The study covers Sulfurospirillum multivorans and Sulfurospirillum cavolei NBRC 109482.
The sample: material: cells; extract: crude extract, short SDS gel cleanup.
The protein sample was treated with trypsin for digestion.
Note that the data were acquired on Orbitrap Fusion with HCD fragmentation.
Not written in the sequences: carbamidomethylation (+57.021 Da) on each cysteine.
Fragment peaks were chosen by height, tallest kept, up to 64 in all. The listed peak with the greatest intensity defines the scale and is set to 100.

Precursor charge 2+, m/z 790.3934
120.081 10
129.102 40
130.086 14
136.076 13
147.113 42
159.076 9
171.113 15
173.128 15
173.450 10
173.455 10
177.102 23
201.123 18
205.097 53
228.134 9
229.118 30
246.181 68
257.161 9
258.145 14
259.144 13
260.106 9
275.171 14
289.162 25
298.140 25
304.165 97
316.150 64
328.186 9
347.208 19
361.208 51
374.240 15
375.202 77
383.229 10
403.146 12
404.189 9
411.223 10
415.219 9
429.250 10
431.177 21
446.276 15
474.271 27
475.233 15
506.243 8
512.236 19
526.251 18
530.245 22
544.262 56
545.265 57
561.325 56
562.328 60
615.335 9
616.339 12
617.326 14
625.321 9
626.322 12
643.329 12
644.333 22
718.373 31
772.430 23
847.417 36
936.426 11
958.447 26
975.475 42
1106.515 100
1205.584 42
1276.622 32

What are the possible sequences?
GFVAVMQETNEVQK (confident, 99%)

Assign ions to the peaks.
1106.52  y9
304.17  b3
375.20  b4
205.10  b2
1205.58  y10
147.11  y1
975.48  y8
129.10  y1-H2O
847.42  y7
1276.62  y11
718.37  y6
229.12  EV internal
474.27  b5
958.45  y8-NH3
177.10  a2
347.21  a4
201.12  EV-CO internal
374.24  y3
446.28  a5
171.11  VA internal
130.09  y1-NH3
258.15  y2-NH3
275.17  y2
617.33  y5
120.08  imm. F
257.16  y2-H2O
228.13  VQ internal
260.11  MQ internal

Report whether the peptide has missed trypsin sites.
It has none.

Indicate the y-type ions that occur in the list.
y1, y2, y3, y5, y6, y7, y8, y9, y10 and y11.

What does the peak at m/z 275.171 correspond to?
m/z 275.171 is y2: the last 2 residues (QK), charge 1+.